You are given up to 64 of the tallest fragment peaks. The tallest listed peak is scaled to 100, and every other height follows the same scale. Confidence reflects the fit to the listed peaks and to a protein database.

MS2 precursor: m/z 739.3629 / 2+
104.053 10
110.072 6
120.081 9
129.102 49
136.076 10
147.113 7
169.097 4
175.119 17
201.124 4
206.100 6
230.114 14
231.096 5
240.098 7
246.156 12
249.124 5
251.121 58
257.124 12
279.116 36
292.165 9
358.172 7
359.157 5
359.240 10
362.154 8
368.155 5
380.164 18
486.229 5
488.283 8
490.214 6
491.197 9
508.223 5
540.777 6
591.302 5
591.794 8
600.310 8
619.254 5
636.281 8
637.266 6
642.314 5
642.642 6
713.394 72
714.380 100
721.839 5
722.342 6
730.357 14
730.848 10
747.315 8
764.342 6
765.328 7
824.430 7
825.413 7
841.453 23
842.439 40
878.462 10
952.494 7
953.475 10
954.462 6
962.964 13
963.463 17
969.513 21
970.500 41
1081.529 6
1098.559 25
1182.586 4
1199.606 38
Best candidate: MFTQQQPQ[Deamidated]ELAR
Probability: 85%
Competing matches: MFTQQQ[Deamidated]PQELAR (10%)
PTMs: deamidation on Q8
Formula: C63H100N18O21S
Calculated mass: 1476.7031 Da
Matched intensity: 66%
Organism: Homo sapiens
Measured neutral mass: 1476.711 Da
Ions assigned, assuming the first:
714.380: y6
251.121: a2
970.500: y8
842.439: y7
1199.606: y10
279.116: b2
1098.559: y9
380.164: b3
175.119: y1
730.357: precursor-H2O²⁺
230.114: internal TQ
246.156: y2
257.124: internal QQ
953.475: y8-NH3
730.848: precursor-NH3²⁺
359.240: y3
104.053: Imm-M
120.081: Imm-F
491.197: b4-NH3
636.281: b5
600.310: y10²⁺
362.154: b3-H2O
488.283: y4
747.315: b6-NH3
591.794: y10-NH3²⁺
825.413: y7-NH3
358.172: internal TQQ
952.494: y8-H2O
824.430: y7-H2O
540.777: y9-H2O²⁺
490.214: b4-H2O
764.342: b6
1081.529: y9-NH3
508.223: b4
619.254: b5-NH3
591.302: y10-H2O²⁺
486.229: internal TQQQ
249.124: internal FT
1182.586: y10-NH3

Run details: Material from Homo sapiens was analysed. Sample conditions: material: glioblastoma cell line cells. Peptide fragmentation: HCD.